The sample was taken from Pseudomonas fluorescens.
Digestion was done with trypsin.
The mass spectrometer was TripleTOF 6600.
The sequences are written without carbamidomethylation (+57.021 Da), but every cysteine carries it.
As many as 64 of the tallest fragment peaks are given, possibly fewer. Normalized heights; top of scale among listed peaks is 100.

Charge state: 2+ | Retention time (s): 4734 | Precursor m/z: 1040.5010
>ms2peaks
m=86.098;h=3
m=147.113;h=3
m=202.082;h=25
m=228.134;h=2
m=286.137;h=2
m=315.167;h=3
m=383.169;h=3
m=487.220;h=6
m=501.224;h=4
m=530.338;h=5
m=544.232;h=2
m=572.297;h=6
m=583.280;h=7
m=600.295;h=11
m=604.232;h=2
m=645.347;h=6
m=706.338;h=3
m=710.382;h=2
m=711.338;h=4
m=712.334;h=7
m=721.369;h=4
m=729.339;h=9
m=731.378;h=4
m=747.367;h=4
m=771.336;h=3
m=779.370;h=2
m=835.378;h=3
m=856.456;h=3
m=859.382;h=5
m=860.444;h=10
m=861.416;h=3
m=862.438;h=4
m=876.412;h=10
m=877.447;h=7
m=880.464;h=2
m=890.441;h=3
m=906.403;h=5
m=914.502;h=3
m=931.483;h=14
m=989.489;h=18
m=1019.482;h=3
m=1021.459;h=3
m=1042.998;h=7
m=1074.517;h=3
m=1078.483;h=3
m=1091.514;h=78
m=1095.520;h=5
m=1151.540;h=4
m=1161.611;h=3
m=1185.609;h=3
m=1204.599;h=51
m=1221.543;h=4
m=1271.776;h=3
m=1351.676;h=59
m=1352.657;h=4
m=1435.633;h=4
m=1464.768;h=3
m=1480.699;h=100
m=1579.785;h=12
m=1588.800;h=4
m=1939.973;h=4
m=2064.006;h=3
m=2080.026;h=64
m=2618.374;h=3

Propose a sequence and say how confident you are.
SNIEGVEFICANTDAQALK
Estimated probability: 99%

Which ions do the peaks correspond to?
86.098 = imm(L/I), 147.113 = y1, 202.082 = b2, 228.134 = int NI, 286.137 = int EGV, 315.167 = b3, 501.224 = b5, 530.338 = y5, 583.280 = b6-NH3, 600.295 = b6, 645.347 = y6, 711.338 = b7-H2O, 729.339 = b7, 859.382 = b8-NH3, 860.444 = y8, 876.412 = b8, 931.483 = y9, 989.489 = b9, 1091.514 = y10, 1204.599 = y11, 1351.676 = y12, 1435.633 = b13, 1480.699 = y13, 1579.785 = y14

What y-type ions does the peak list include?
y1, y5, y6, y8, y9, y10, y11, y12, y13 and y14.

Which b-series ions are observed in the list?
b2, b3, b5, b6, b7, b8, b9 and b13.